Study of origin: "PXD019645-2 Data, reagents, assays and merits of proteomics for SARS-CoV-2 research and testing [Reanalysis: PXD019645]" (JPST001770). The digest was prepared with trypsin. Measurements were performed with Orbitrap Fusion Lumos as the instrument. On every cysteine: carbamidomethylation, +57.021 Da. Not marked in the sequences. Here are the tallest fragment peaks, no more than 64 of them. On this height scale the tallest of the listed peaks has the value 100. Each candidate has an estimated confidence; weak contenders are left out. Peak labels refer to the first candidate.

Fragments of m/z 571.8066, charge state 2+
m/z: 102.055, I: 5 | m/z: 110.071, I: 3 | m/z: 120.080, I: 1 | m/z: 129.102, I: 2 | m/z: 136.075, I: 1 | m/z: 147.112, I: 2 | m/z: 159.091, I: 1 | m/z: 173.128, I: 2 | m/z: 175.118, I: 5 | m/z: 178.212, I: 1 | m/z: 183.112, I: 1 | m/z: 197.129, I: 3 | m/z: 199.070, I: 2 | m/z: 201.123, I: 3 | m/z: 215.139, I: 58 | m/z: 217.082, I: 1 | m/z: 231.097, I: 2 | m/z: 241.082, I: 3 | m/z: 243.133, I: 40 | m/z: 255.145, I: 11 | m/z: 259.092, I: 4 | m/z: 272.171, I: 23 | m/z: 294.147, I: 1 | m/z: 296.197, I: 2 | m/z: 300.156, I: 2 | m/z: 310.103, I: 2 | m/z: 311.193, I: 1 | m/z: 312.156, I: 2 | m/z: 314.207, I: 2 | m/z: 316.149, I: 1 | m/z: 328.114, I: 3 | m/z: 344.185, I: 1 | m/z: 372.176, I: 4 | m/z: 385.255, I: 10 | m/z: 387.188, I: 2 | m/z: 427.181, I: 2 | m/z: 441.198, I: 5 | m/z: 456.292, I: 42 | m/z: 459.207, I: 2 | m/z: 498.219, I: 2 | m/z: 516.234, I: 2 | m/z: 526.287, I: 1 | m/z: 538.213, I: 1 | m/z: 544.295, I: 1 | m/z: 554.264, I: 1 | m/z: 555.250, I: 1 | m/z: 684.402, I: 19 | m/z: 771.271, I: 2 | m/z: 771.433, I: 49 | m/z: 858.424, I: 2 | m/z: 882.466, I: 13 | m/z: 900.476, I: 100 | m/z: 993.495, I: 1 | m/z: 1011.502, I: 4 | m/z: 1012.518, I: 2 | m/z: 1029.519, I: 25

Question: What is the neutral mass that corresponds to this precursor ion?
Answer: 1141.599 Da, i.e. (m/z − 1.00728) × 2.

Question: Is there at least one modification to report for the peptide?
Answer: No modification to report.

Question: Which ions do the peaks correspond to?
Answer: 175.118 (y1); 272.171 (y2); 385.255 (y3); 456.292 (y4); 684.402 (y6); 771.433 (y7); 900.476 (y8); 1029.519 (y9); 243.133 (b2); 372.176 (b3); 459.207 (b4); 255.145 (y2-NH3); 882.466 (y8-H2O); 1011.502 (y9-H2O); 441.198 (b4-H2O); 215.139 (a2); 173.128 (int SL-CO); 183.112 (int SL-H2O); 199.070 (int ES-H2O); 201.123 (int SL); 217.082 (int ES); 231.097 (int EE-CO); 241.082 (int EE-H2O); 259.092 (int EE); 300.156 (int LDA); 316.149 (int SLD); 387.188 (int SLDA); 102.055 (E immonium)

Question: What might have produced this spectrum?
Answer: LEESLDALPR
Certainty: firm
Runners-up: -

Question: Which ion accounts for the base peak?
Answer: Identity of m/z 900.476: y8 - the last 8 residues (ESLDALPR), charge 1+.

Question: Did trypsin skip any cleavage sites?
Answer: No.

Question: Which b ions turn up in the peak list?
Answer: b2, b3 and b4.